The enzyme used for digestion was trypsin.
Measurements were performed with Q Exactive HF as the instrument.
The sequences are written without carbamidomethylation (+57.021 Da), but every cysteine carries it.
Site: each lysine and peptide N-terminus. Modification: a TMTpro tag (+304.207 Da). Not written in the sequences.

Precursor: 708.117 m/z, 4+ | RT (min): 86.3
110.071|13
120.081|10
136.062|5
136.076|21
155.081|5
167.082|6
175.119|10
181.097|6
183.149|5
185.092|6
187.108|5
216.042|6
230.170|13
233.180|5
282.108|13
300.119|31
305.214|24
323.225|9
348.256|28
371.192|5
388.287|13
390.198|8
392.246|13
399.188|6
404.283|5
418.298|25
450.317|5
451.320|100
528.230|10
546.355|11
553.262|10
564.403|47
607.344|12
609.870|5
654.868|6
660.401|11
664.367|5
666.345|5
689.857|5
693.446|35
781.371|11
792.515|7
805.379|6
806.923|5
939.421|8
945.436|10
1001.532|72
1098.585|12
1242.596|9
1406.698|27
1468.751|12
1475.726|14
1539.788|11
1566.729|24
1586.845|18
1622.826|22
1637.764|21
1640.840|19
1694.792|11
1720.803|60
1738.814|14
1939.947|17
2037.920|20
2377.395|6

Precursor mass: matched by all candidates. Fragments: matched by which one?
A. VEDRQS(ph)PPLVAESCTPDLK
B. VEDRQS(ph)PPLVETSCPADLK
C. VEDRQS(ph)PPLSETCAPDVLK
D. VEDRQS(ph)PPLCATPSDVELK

Answer: D
Matching the b and y ions to the spectrum gives 4 for A, 4 for B, 4 for C and 10 for D.

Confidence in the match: confident, 99%
Fragment matches:
- 451.32: y1+
- 1001.53: b6-H3PO4+
- 1720.80: b12-H2O+
- 564.40: y2+
- 693.45: y3+
- 300.12: internal PSD
- 1406.70: b9+
- 305.21: tag ion
- 1566.73: b10+
- 1637.76: b11+
- 2037.92: b15+
- 1640.84: b12-H3PO4+
- 1939.95: b15-H3PO4+
- 1738.81: b12+
- 282.11: internal PSD-H2O
- 1468.75: b10-H3PO4+
- 1098.59: b7-H3PO4+
- 1539.79: b11-H3PO4+
- 528.23: internal PSDVE
- 792.52: y4+
- 185.09: internal PS
- 399.19: internal PSDV
- 167.08: internal PS-H2O
- 654.87: b9-H3PO4++
- 404.28: b1+